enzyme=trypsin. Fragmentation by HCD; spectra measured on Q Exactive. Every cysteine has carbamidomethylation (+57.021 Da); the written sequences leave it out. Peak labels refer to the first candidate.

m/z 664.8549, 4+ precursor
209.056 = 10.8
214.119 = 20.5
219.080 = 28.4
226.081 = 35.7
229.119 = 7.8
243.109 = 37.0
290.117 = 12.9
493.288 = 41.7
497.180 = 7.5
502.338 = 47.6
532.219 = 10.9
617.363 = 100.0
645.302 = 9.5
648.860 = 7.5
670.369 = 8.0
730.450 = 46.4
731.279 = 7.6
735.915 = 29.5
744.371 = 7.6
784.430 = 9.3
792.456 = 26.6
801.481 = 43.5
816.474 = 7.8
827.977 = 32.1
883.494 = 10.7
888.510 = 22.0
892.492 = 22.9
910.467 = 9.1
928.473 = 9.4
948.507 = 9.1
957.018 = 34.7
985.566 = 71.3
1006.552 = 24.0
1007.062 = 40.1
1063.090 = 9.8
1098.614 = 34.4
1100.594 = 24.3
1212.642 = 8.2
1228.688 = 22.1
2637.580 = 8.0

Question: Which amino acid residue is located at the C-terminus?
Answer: R, arginine.

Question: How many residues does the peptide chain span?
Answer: The peptide has 23 residues.

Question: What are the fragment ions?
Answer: {"int(AM(+15.99))": 219.08, "b2-NH3": 226.08, "int(VE)": 229.12, "b2": 243.11, "int(AM(+15.99)A)": 290.12, "y9^2": 493.29, "y4": 502.34, "b5": 532.22, "y5": 617.36, "b6": 645.30, "y6": 730.45, "y12^2": 735.92, "b7": 744.37, "y13^2": 792.46, "y7": 801.48, "y14^2": 827.98, "y15-H2O^2": 883.49, "y8": 888.51, "y15^2": 892.49, "b16^2": 928.47, "y16-NH3^2": 948.51, "y16^2": 957.02, "y9": 985.57, "y17^2": 1006.55, "y17^2+i": 1007.06, "y18^2": 1063.09, "y19^2": 1098.61, "y10": 1100.59, "y11": 1228.69}

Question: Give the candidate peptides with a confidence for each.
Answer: NQAM(+15.99)ALVEEALK(+114.04)KDPSAIDTLLR
Assignment confidence: probable, 95%